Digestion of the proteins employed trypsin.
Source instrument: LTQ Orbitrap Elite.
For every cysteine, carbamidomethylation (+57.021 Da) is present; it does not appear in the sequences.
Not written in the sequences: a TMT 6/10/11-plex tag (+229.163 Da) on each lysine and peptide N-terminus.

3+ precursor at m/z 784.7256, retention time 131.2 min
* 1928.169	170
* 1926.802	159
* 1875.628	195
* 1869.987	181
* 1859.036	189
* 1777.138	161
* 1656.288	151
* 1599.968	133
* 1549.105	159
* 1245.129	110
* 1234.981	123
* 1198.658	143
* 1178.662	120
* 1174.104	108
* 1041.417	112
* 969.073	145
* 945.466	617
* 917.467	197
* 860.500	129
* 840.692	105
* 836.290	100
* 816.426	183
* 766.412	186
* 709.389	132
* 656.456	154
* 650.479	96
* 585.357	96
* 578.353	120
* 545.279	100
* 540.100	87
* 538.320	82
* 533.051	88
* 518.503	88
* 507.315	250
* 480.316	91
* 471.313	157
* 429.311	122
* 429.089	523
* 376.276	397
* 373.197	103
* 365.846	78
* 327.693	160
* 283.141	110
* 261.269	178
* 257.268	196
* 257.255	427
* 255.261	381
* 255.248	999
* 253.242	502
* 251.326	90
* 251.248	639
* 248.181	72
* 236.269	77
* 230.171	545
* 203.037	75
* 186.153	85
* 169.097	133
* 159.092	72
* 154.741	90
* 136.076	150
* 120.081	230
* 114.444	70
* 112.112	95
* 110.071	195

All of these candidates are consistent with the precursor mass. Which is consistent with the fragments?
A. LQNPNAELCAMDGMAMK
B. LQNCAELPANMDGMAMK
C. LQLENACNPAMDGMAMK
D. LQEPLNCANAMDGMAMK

B; LQNCAELPANMDGMAMK.

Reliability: secure
Interpreted peaks:
| m/z | ion |
|---|---|
| 376.276 | y1 |
| 507.315 | y2 |
| 578.353 | y3 |
| 709.389 | y4 |
| 766.412 | y5 |
| 471.313 | b2 |
| 585.357 | b3 |
| 816.426 | b5 |
| 945.466 | b6 |
| 917.467 | a6 |
| 230.171 | intact tag |